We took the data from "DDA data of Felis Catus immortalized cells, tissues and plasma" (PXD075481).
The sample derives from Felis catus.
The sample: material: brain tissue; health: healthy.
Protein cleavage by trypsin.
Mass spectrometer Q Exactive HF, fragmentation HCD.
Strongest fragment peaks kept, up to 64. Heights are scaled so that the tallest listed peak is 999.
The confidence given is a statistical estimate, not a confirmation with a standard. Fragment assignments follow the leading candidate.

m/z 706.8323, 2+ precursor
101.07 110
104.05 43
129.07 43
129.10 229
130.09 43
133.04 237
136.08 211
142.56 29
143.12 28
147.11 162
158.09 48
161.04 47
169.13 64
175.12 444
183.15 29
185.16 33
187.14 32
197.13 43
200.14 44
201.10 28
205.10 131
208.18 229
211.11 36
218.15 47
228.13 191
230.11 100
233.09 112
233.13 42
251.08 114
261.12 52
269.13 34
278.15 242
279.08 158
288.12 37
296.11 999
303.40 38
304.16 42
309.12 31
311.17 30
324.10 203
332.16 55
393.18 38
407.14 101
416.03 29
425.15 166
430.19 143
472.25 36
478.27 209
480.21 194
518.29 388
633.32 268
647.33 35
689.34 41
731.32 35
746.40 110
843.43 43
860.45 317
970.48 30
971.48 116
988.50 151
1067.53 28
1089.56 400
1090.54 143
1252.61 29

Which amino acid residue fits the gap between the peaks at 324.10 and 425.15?
The observed gap, 101.05, agrees with the residue mass of threonine (T), 101.05.

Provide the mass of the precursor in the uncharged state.
First m/z − 1.00728, then × 2: 1411.650 Da.

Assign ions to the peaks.
imm. Q at 101.07 | a1 at 133.04 | imm. Y at 136.08 | y1-NH3 at 158.09 | y1 at 175.12 | internal NI-CO at 200.14 | internal NI at 228.13 | internal TQ at 230.11 | a2 at 296.11 | y2 at 304.16 | b2 at 324.10 | b3-H2O at 407.14 | b3 at 425.15 | y4 at 518.29 | y5 at 633.32 | y6 at 746.40 | y7 at 860.45 | y8-NH3 at 971.48 | y8 at 988.50 | y9 at 1089.56 | y10 at 1252.61

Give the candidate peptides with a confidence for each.
C[+57.0215]YTQNIDTLER
Probability: 99%
Alternative assignments: n/a

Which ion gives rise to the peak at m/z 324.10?
mz=324.10; ion=b2; description=the first 2 residues (CY), charge 1+

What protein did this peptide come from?
NAD-dependent protein deacetylase sirtuin-2 (SIRT2, A0ABI8A887), residues 208 to 218.

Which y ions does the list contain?
y1, y2, y4, y5, y6, y7, y8, y9 and y10.